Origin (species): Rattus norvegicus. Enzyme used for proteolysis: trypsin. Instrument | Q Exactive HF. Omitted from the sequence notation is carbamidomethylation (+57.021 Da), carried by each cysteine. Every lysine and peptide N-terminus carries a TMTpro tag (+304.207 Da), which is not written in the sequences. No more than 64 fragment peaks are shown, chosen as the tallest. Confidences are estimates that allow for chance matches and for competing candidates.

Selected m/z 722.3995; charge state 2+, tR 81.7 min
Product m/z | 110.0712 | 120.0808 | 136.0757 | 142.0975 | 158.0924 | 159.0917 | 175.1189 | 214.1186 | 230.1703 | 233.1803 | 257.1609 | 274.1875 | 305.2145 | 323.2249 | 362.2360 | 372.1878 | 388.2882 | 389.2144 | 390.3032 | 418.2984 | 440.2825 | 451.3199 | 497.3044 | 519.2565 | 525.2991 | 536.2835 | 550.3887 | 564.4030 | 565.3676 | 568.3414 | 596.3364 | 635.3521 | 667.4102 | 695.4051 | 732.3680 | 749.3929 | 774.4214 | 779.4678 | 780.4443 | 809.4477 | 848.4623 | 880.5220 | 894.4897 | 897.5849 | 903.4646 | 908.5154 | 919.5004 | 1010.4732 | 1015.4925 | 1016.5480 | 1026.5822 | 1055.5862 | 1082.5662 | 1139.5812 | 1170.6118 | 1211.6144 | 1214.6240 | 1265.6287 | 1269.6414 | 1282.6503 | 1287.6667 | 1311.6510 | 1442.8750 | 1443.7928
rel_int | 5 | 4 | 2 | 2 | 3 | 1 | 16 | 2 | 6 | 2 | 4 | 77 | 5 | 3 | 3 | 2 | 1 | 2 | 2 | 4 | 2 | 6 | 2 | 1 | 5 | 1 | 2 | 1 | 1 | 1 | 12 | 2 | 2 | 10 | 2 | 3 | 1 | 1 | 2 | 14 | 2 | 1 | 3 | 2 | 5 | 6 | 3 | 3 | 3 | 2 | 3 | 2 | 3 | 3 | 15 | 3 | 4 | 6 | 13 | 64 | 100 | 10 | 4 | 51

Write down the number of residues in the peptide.
It has 10 residues.

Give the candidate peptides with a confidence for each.
GYAVNVFDVR
Est. probability: 0.99

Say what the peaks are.
120.0808 [immonium F]; 136.0757 [immonium Y]; 158.0924 [y1-NH3]; 175.1189 [y1]; 257.1609 [y2-NH3]; 274.1875 [y2]; 305.2145 [tag ion]; 362.2360 [b1]; 372.1878 [y3-NH3]; 389.2144 [y3]; 497.3044 [a2]; 519.2565 [y4-NH3]; 525.2991 [b2]; 536.2835 [y4]; 568.3414 [a3]; 596.3364 [b3]; 635.3521 [y5]; 667.4102 [a4]; 695.4051 [b4]; 732.3680 [y6-NH3]; 749.3929 [y6]; 809.4477 [b5]; 848.4623 [y7]; 880.5220 [a6]; 908.5154 [b6]; 919.5004 [y8]; 1055.5862 [b7]; 1082.5662 [y9]; 1170.6118 [b8]; 1443.7928 [parent]

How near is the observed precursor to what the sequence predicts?
Taking 722.3994 as the calculated m/z, the error equals +0.1 ppm.